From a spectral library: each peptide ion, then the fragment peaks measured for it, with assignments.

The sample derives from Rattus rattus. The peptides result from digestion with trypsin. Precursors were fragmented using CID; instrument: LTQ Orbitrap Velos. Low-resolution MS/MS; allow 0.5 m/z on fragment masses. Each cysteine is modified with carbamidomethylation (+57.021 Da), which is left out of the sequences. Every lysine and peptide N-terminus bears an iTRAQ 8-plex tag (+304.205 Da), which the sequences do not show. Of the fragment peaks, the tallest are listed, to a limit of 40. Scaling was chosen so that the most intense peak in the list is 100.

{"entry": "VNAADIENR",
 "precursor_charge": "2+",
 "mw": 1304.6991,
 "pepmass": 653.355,
 "masses": [201.13, 272.16, 289.21, 304.31, 305.27, 376.37, 404.33, 418.33, 514.20, 518.34, 531.27, 532.35, 538.29, 589.34, 617.52, 660.44, 717.41, 718.42, 758.43, 774.74, 775.51, 776.51, 788.46, 789.53, 885.52, 888.59, 902.49, 903.50, 984.56, 1001.59, 1002.57, 1017.54, 1018.66, 1087.57, 1143.66, 1159.61, 1161.59, 1162.64, 1163.66, 1165.61],
 "heights": [6, 12, 36, 6, 8, 12, 44, 8, 7, 19, 100, 20, 13, 20, 6, 8, 15, 8, 6, 9, 86, 26, 18, 8, 15, 12, 90, 30, 9, 86, 34, 34, 14, 16, 6, 8, 8, 6, 8, 6],
 "assignment": ["", "y2-NH3", "y2", "", "", "a1", "b1", "y3", "y4-NH3", "b2", "y4", "y4 isotope", "", "b3", "", "b4", "y6", "y6 isotope", "b5-NH3", "", "b5", "b5 isotope", "y7", "y7 isotope", "y8-NH3", "b6", "y8", "y8 isotope", "", "", "", "b7", "b7 isotope", "", "", "", "", "", "", ""]}
Confidence: 0.99

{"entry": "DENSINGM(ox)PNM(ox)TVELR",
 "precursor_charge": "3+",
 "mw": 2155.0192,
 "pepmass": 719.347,
 "masses": [288.26, 404.32, 417.31, 420.27, 479.53, 488.40, 508.99, 517.79, 561.93, 582.51, 590.50, 591.41, 617.38, 647.49, 663.33, 676.80, 686.56, 688.46, 690.62, 692.37, 732.44, 750.42, 764.56, 770.63, 812.27, 845.50, 852.74, 861.61, 863.48, 864.51, 880.50, 975.54, 976.53, 977.51, 1034.58, 1035.62, 1164.52, 1165.54, 1181.51, 1182.51],
 "heights": [12, 15, 23, 10, 11, 73, 9, 41, 14, 27, 14, 10, 12, 31, 13, 9, 17, 10, 8, 20, 8, 14, 8, 13, 8, 8, 8, 16, 34, 9, 9, 100, 39, 17, 33, 12, 15, 8, 28, 10],
 "assignment": ["y2", "", "y3", "b1", "", "y8++", "", "b7++", "y9++", "b8-H2O++", "y10++", "", "y5", "y11++", "b3", "", "", "", "", "", "b4-H2O", "b4", "y6", "b11++", "", "b5-H2O", "", "b13-H2O++", "b5", "b5 isotope", "", "y8", "y8 isotope", "", "b7", "b7 isotope", "b8-NH3", "b8-NH3 isotope", "b8", "b8 isotope"]}
Confidence: 0.99

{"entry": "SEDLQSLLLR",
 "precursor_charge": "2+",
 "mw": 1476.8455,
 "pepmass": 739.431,
 "masses": [374.31, 392.44, 451.43, 521.32, 580.42, 601.49, 618.42, 635.52, 636.41, 637.47, 711.57, 712.66, 749.55, 842.68, 843.68, 858.58, 865.82, 877.61, 946.61, 956.82, 957.70, 958.67, 964.60, 1059.61, 1077.72, 1086.72, 1087.72, 1155.75, 1156.74, 1173.72, 1174.71, 1190.66, 1259.74, 1260.71, 1303.87, 1315.78, 1317.83, 1331.75, 1333.78, 1335.73],
 "heights": [9, 8, 13, 13, 9, 11, 9, 7, 73, 16, 8, 7, 7, 89, 36, 9, 19, 12, 11, 10, 28, 11, 8, 7, 8, 19, 12, 9, 6, 100, 55, 12, 16, 11, 6, 6, 9, 7, 9, 12],
 "assignment": ["", "b1", "", "b2", "", "y5", "b3-H2O", "", "b3", "b3 isotope", "y6-H2O", "", "b4", "y7", "y7 isotope", "", "", "b5", "b6-H2O", "", "y8", "y8 isotope", "b6", "b7-H2O", "b7", "y9", "y9 isotope", "", "", "b8-NH3", "b8-NH3 isotope", "b8", "", "", "b9", "", "", "", "", ""]}
Confidence: 0.99

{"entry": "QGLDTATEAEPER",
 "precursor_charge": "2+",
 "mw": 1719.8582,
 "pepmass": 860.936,
 "masses": [384.25, 401.27, 433.32, 490.28, 575.36, 601.27, 602.41, 603.51, 717.81, 718.50, 719.50, 730.53, 779.53, 781.24, 795.29, 819.68, 828.22, 829.14, 831.41, 835.93, 890.43, 902.60, 1003.51, 1004.48, 1102.53, 1118.53, 1119.58, 1120.64, 1121.75, 1288.60, 1289.58, 1320.55, 1321.57, 1398.61, 1399.62, 1400.70, 1416.79, 1417.68, 1502.74, 1503.79],
 "heights": [14, 50, 38, 12, 12, 52, 11, 13, 11, 63, 15, 13, 10, 15, 11, 13, 12, 38, 36, 37, 14, 14, 100, 35, 13, 35, 16, 25, 13, 69, 33, 38, 27, 18, 67, 32, 35, 26, 15, 13],
 "assignment": ["y3-NH3", "y3", "b1", "b2", "a3", "y5", "y5 isotope", "b3", "", "b4", "b4 isotope", "y6", "", "", "", "b5", "", "", "y7", "", "b6", "y8", "y9", "y9 isotope", "b8-H2O", "y10", "y10 isotope", "b8", "b8 isotope", "y12", "y12 isotope", "b10", "b10 isotope", "", "", "", "", "", "", ""]}
Confidence: 0.99

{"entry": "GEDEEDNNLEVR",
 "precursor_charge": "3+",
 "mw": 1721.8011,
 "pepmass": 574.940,
 "masses": [175.11, 201.06, 203.08, 219.30, 245.12, 274.23, 294.34, 305.36, 306.28, 325.31, 344.41, 362.38, 372.24, 374.21, 375.32, 376.51, 385.30, 400.31, 401.50, 403.40, 404.33, 427.22, 440.20, 451.38, 457.26, 459.32, 491.39, 516.34, 517.30, 524.14, 579.39, 606.55, 630.39, 660.88, 735.51, 736.52, 859.59, 864.56, 971.57, 1321.75],
 "heights": [30, 32, 19, 13, 17, 55, 14, 27, 15, 19, 40, 43, 24, 38, 15, 16, 14, 19, 24, 100, 52, 13, 16, 22, 69, 16, 50, 71, 20, 13, 12, 13, 40, 28, 16, 13, 30, 18, 14, 17],
 "assignment": ["y1", "", "", "", "", "y2", "", "", "", "", "", "b1", "", "", "", "", "y3-H2O", "", "", "y3", "", "", "", "", "", "", "b2", "y4", "y4 isotope", "", "", "b3", "y5", "b9++", "b4", "", "y7", "b5", "y8-NH3", ""]}
Confidence: 0.99